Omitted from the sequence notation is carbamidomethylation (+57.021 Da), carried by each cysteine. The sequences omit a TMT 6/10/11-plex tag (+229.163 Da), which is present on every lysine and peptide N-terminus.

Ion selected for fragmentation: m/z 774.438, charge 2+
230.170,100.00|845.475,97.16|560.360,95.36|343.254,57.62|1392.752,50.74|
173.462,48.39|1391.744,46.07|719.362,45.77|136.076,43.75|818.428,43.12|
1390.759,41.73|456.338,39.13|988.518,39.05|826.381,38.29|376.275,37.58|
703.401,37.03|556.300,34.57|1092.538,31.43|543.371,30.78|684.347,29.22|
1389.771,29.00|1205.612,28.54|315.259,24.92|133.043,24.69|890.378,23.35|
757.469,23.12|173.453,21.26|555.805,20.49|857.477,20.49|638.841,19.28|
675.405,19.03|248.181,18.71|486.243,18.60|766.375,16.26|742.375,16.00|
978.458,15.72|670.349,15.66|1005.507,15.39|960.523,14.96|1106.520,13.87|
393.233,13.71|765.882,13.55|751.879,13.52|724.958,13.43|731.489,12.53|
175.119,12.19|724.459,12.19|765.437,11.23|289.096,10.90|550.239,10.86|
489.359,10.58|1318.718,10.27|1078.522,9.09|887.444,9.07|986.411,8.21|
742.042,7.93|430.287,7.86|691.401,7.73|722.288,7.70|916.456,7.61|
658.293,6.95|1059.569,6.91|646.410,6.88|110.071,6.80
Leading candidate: LISCPGMPSK (99%)
PTMs: only the fixed ones | Molecular formula: C62[13C]8H120N14[15N]2O18S2 | Calculated monoisotopic mass: 1546.8617 Da | Matched intensity: 45% | Bond coverage: 7 of 9 | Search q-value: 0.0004 | Protein: Probable ATP-dependent RNA helicase DDX4 (DDX4, Q9NQI0) | Residues: 463-472 | Protein's organism: Homo sapiens | Measured neutral mass: 1546.861 Da | Residues the ladder does not order: P5-G6, P8-S9
Identified fragments: tag ion 230.170, y6 845.475, y3 560.360, b1 343.254, b2 456.338, b7 988.518, y1 376.275, b4 703.401, y8 1092.538, b3 543.371, y9 1205.612, a1 315.259, immonium C(cam) 133.043, b6 857.477, a4 675.405, y7 1005.507, a7 960.523, precursor-H2O^2 765.437, y4 691.401

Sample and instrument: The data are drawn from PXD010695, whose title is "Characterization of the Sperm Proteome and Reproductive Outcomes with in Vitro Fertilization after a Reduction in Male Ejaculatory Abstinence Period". Species: Homo sapiens. Experimental condition: material: sperm from semen; clinical group: normal. The proteins were cleaved with trypsin. How were the spectra acquired? On Orbitrap Fusion, using HCD.